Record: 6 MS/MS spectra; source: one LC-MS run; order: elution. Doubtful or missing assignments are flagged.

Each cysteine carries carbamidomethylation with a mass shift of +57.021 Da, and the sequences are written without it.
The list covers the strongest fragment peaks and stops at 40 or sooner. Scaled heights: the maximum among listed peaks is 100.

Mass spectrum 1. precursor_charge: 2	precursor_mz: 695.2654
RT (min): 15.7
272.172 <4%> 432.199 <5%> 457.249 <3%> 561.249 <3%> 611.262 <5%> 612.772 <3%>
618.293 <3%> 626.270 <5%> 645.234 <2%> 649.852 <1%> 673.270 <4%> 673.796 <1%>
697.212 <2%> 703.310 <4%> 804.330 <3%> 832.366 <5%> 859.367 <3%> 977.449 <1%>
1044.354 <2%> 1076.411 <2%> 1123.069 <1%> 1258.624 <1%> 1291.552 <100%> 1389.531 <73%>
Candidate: S[+79.9663]RDFNEECPR
ID confidence: very likely, 90%
Error: -1.3 ppm
Intensity explained: 39%
Bonds covered: 4 of 9
Residues the ladder does not order: S1-F4, N5-E6, P9-R10
Peak labels: 1389.53: prec | 432.20: y3 | 673.27: y5-NH3 | 272.17: y2 | 561.25: y4 | 804.33: y6

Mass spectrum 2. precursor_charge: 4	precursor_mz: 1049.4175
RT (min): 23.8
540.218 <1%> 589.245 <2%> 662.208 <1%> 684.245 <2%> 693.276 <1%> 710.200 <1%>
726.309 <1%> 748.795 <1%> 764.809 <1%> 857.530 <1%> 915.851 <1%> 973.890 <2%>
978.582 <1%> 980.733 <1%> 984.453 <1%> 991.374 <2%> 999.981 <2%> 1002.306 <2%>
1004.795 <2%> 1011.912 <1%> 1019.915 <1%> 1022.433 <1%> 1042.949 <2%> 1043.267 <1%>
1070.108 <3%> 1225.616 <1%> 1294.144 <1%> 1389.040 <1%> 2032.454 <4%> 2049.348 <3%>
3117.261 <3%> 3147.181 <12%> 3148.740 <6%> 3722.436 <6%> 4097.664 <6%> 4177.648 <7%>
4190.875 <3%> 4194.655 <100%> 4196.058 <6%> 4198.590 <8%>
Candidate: unassigned

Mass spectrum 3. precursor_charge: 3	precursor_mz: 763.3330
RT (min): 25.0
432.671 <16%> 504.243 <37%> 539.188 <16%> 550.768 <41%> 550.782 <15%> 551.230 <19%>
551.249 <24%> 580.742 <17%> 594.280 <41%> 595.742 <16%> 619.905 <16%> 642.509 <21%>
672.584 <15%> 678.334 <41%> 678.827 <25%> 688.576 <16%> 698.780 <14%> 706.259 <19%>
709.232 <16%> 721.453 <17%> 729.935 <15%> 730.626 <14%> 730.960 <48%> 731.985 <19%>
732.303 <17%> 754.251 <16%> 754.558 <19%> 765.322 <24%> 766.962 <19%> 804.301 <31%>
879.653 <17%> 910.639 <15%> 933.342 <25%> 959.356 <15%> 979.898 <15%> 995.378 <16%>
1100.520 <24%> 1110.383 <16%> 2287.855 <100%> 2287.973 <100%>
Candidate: S[+79.9663]GGSGHAVAEPASPEQELDQNK
ID confidence: toss-up, 45%
Also possible: SGGS[+79.9663]GHAVAEPASPEQELDQNK - long shot, 15%
Peak labels, taking the likeliest candidate: 2287.97: prec | 594.28: y10 2+ | 678.33: y12 2+ | 550.77: y9 2+ | 504.24: y4 | 804.30: b9 | 933.34: b10 | 1100.52: y9 | 551.23: b12 2+ | 698.78: b15-H2O 2+

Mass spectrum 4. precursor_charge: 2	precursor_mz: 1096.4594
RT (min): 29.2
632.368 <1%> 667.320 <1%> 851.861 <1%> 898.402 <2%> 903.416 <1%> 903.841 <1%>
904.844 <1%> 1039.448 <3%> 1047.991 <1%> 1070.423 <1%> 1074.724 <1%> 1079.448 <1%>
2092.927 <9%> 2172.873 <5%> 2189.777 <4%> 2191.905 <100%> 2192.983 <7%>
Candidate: DFDIAEQNESS[+79.9663]DEESLRK
ID confidence: long shot, 30%
Also possible: DFDIAEQNES[+79.9663]SDEESLRK - long shot, 25%
Peak labels, taking the likeliest candidate: 2191.91: prec | 632.37: y5

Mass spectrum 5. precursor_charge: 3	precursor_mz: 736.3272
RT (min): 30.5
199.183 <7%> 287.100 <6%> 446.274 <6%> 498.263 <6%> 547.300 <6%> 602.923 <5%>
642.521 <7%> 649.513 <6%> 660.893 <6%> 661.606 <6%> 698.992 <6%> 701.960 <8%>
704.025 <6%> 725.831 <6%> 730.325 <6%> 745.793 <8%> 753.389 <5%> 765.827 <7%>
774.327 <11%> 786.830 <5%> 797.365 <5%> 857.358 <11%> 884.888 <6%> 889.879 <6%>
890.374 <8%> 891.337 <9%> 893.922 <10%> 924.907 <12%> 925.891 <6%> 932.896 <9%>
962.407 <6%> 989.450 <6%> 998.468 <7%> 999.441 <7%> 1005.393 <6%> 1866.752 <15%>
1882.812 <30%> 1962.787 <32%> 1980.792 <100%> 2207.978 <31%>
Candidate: LIDSSGSAS[+79.9663]VLTHSSSGNS[+79.9663]LK
ID confidence: long shot, 10%
Also possible: LIDSSGSASVLTHSS[+79.9663]SGNS[+79.9663]LK - long shot, 5%; LIDSSGSAS[+79.9663]VLTHSS[+79.9663]SGNSLK - long shot, 5%; LIDSSGSASVLTHS[+79.9663]SSGNS[+79.9663]LK - long shot, 5%
Peak labels, taking the likeliest candidate: 1980.79: y19 | 1962.79: y19-H2O | 1882.81: y19-H3PO4 | 774.33: y14 2+ | 890.37: y17 2+ isotope | 765.83: y14-NH3 2+ | 998.47: y20-H3PO4 2+ | 199.18: a2 | 730.33: prec-H2O 3+ | 889.88: y17 2+ | 498.26: b5-H2O | 797.37: y16-H3PO4 2+

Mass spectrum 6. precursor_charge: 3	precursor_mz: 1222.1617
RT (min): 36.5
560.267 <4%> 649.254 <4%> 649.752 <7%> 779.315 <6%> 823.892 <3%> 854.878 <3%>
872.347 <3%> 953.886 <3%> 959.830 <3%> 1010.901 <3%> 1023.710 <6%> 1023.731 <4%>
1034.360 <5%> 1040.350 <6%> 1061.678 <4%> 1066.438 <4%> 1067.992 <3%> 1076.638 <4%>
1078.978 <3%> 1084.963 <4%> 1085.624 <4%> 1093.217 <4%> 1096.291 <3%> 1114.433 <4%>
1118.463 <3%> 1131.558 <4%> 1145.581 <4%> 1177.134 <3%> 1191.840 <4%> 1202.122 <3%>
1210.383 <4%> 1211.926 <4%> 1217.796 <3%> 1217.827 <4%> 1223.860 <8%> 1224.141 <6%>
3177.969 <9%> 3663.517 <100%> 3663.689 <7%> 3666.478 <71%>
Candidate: SMLDAGPDSWGSDAEQSTSGQPYPTS[+79.9663]DQEGDPGSK
ID confidence: toss-up, 40%
Also possible: SMLDAGPDSWGSDAEQSTSGQPYPT[+79.9663]SDQEGDPGSK - long shot, 15%
Peak labels, taking the likeliest candidate: 779.32: y14 2+ | 560.27: y6 | 649.25: y12 2+

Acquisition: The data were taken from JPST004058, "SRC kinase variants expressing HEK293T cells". Sample source (organism): Homo sapiens. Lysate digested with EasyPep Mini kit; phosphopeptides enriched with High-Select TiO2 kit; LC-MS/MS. Sample conditions: strain: HEK293T; material: cell lysate; extract: TiO2 phosphopeptide enrichment; genotype: GFP only (control). Enzyme used for proteolysis: trypsin.